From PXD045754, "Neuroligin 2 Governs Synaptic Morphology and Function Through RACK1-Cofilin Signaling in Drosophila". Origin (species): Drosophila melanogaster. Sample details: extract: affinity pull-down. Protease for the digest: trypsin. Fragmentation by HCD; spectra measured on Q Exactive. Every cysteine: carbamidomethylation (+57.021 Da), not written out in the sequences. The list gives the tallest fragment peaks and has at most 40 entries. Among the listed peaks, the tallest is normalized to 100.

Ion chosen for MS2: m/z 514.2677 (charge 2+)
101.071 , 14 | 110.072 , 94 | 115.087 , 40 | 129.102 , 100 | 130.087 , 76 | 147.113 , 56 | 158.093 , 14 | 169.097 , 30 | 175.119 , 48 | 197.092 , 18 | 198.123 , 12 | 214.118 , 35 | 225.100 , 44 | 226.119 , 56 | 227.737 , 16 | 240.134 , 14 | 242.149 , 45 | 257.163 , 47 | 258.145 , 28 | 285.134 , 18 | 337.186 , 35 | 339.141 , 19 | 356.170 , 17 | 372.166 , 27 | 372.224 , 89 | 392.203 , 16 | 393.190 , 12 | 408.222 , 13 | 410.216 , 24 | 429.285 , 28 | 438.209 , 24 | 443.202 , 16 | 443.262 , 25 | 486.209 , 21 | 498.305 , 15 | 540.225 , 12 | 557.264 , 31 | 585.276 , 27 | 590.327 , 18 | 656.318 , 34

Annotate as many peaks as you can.
147.113: y1, 372.224: y3, 443.262: y4, 590.327: y5, 214.118: b2, 438.209: b4, 585.276: b5, 656.318: b6, 129.102: y1-H2O, 130.087: y1-NH3, 257.163: y2-H2O, 258.145: y2-NH3, 197.092: b2-NH3, 410.216: a4, 339.141: int. NSH, 356.170: int. HFA, 372.166: int. SHF, 443.202: int. SHFA, 486.209: int. NSHF, 101.071: imm. Q, 110.072: imm. H

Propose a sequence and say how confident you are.
VNSHFAPQK
P(correct): 99%
Could also be: none in contention

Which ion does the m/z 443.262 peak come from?
m/z 443.262: y4, the last 4 residues (APQK), charge 1+.

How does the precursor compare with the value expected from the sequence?
Calc. m/z 514.2696, error -3.7 ppm.